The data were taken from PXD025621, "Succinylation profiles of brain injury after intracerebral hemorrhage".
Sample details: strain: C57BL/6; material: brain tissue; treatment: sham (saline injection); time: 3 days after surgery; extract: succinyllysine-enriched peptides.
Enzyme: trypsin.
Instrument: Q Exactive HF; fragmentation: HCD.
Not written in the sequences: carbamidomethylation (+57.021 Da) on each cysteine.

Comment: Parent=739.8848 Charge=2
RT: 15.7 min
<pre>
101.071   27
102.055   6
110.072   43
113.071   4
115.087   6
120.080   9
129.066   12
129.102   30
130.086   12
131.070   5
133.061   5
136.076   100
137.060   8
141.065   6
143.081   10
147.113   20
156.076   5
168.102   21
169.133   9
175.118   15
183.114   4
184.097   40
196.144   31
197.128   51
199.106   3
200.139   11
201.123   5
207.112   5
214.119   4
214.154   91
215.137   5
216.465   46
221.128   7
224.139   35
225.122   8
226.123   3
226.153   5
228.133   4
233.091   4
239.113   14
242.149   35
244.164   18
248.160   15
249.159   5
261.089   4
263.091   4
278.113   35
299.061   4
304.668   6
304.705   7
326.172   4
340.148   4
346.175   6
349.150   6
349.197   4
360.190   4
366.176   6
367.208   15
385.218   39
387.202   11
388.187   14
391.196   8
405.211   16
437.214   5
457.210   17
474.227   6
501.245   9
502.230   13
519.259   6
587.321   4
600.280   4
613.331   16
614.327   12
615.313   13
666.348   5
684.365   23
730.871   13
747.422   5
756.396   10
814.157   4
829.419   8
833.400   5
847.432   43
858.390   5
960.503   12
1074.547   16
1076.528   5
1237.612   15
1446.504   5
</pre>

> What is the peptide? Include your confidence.
QLYNIYAK[Succinyl]HTK
Confidence in the match: very strong, 99%

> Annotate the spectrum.
147.113 (y1); 248.160 (y2); 385.218 (y3); 613.331 (y4); 684.365 (y5); 847.432 (y6); 960.503 (y7); 1074.547 (y8); 1237.612 (y9); 242.149 (b2); 405.211 (b3); 519.259 (b4); 129.102 (y1-H2O); 130.086 (y1-NH3); 367.208 (y3-H2O); 666.348 (y5-H2O); 829.419 (y6-H2O); 224.139 (b2-H2O); 225.122 (b2-NH3); 387.202 (b3-H2O); 388.187 (b3-NH3); 501.245 (b4-H2O); 502.230 (b4-NH3); 614.327 (b5-H2O); 615.313 (b5-NH3); 1076.528 (b8-H2O); 101.071 (a1); 214.154 (a2); 730.871 (prec-H2O++); 200.139 (internal-NI-CO); 228.133 (internal-NI); 239.113 (internal-HT); 278.113 (internal-YN); 366.176 (internal-K[Succinyl]H); 391.196 (internal-LYN); 437.214 (internal-AK[Succinyl]H); 600.280 (internal-YAK[Succinyl]H); 110.072 (imm H); 136.076 (imm Y)

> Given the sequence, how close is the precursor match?
The calculated m/z equals 739.8855; accordingly, the error equals -1.0 ppm.

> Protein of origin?
ATP-dependent Clp protease proteolytic subunit, mitochondrial (Clpp, O88696), residues 200 to 210.

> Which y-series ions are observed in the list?
y1, y2, y3, y4, y5, y6, y7, y8 and y9.

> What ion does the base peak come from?
For m/z 136.076, the assignment is imm Y: the immonium ion of tyrosine.